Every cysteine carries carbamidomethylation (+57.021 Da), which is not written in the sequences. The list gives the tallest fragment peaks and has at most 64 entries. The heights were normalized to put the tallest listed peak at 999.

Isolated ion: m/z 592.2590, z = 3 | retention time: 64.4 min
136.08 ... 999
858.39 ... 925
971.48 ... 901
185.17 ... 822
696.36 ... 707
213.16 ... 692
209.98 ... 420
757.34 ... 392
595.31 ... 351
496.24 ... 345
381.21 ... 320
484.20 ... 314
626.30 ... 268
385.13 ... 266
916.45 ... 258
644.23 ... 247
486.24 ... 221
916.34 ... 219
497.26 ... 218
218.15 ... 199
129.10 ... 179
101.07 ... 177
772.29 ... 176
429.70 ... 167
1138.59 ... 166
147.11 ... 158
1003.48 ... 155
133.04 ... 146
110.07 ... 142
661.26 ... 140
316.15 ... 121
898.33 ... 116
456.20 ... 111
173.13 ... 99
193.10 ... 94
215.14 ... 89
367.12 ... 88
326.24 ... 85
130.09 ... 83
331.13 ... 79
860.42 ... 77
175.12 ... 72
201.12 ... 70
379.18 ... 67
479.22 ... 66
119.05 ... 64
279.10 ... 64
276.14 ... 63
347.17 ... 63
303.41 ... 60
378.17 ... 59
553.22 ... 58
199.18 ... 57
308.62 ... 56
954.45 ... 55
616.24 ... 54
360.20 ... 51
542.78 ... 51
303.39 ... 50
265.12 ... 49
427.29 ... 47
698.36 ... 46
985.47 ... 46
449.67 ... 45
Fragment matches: 136.08: imm Y, 696.36: y_6, 595.31: y_5, 496.24: y_4, 381.21: y_3, 484.20: b_4, 385.13: b_3, 916.45: y_8, 644.23: b_5, 916.34: b_8, 218.15: y_2, 129.10: y_1-H2O, 101.07: imm Q, 772.29: b_6, 147.11: y_1, 1003.48: y_9, 133.04: a_1, 110.07: imm H, 316.15: int. TVD, 898.33: b_8-H2O, 456.20: a_4, 367.12: b_3-H2O, 130.09: y_1-NH3, 201.12: y_2-NH3, 479.22: y_4-NH3, 279.10: int. DY, 378.17: int. VDY, 616.24: a_5, 265.12: int. YT, 985.47: y_9-H2O, 449.67: b_8-H2O++
Candidates, best first:
1. CSHVCQSGYTVDYAK (confident, 99%)
Mods: only the fixed ones; Elemental formula: C74H111N21O26S2; Calculated mass: 1773.7451 Da; Backbone bonds with an ion: 12 of 14; Protein match: Cathepsin B, isoform A (CtsB, Q9VY87); Species: Drosophila melanogaster; Measured neutral mass: 1773.755 Da; Order not shown by the fragments: C1-H3

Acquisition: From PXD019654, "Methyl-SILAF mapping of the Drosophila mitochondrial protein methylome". The analysed material came from Drosophila melanogaster. The digesting enzyme was trypsin. MS2 fragmentation method: HCD.